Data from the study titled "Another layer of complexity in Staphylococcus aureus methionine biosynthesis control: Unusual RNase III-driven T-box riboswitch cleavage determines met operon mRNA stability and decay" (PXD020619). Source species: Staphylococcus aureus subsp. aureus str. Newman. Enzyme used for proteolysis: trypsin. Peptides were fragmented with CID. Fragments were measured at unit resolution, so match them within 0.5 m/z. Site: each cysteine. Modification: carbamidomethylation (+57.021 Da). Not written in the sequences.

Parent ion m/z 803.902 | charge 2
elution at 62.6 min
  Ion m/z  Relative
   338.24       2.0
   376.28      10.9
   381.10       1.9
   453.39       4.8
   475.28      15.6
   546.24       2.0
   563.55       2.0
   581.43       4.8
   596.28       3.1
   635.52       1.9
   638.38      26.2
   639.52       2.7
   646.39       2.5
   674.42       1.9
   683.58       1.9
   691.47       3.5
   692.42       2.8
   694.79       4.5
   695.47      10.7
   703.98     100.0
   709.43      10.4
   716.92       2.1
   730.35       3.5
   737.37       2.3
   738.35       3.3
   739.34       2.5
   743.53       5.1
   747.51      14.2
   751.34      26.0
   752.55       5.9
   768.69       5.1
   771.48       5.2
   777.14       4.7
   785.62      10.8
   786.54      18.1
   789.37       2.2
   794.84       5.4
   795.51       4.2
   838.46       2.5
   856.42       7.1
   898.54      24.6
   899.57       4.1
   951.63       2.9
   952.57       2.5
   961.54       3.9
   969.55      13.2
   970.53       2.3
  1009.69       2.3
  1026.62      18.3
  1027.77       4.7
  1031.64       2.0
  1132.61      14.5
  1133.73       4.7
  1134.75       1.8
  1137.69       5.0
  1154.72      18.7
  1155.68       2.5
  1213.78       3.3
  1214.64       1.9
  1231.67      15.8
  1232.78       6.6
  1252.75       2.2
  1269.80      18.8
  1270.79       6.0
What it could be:
1) LSHDQQFLYVSNR | 99%
PTMs: none | Chemical formula: C71H107N21O22 | Intensity explained: 75% | Backbone bonds with an ion: 10 of 12 | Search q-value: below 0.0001 | Protein match: Uncharacterized protein SAV1921 (SAV1921, Q99SW6) | Organism: Staphylococcus aureus | Measured neutral mass: 1605.789 Da | Stretches of unproven order: S11-R13
Ions assigned:
* 376.28 = y3
* 475.28 = y4
* 638.38 = y5
* 751.34 = y6
* 898.54 = y7
* 1026.62 = y8
* 1154.72 = y9
* 1269.80 = y10
* 703.98 = y11^2
* 747.51 = y12^2
* 338.24 = b3
* 453.39 = b4
* 581.43 = b5
* 709.43 = b6
* 856.42 = b7
* 969.55 = b8
* 1132.61 = b9
* 1231.67 = b10
* 1137.69 = y9-NH3
* 1252.75 = y10-NH3
* 691.47 = b6-H2O
* 838.46 = b7-H2O
* 951.63 = b8-H2O
* 1213.78 = b10-H2O
* 639.52 = y5 13C
* 899.57 = y7 13C
* 970.53 = b8 13C
* 1027.77 = y8 13C
* 1133.73 = b9 13C
* 1155.68 = y9 13C
* 1232.78 = b10 13C
* 1270.79 = y10 13C